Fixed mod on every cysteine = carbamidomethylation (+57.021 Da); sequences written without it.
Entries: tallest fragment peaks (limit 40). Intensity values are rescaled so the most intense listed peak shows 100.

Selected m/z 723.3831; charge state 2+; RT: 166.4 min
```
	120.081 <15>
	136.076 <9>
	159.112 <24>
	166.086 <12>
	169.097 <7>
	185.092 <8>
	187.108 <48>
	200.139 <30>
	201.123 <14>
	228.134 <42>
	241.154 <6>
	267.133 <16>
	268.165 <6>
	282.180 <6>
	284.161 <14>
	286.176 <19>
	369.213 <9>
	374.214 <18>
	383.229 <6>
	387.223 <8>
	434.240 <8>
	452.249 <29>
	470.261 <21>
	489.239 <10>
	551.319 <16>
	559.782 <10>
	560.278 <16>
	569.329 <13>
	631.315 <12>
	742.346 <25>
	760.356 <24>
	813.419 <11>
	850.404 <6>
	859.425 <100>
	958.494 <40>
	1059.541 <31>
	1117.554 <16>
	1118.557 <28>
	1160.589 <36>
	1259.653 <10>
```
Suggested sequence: SVVTTVVT[+27.9949]AADAAGR 90%
Monoisotopic mass: 1444.7522 Da | Mass error: -0.4 ppm | Share of listed intensity explained: 63% | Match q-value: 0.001 | Observed mass: 1444.752 Da
Peaks accounted for:
- 859.425: y9
- 187.108: b2
- 958.494: y10
- 1160.589: y12
- 1059.541: y11
- 742.346: y8-H2O
- 159.112: a2
- 760.356: y8
- 470.261: b5-H2O
- 286.176: b3
- 374.214: y4
- 560.278: y6
- 201.123: internal VT
- 569.329: b6-H2O
- 631.315: y7
- 489.239: y5
- 1259.653: y13
- 369.213: b4-H2O
- 387.223: b4
- 169.097: b2-H2O
- 268.165: b3-H2O

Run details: Sample conditions: organism: Synechococcus; treatment: uninfected. Digestion of the proteins employed trypsin. The measurements used Q Exactive as the mass spectrometer and HCD for fragmentation.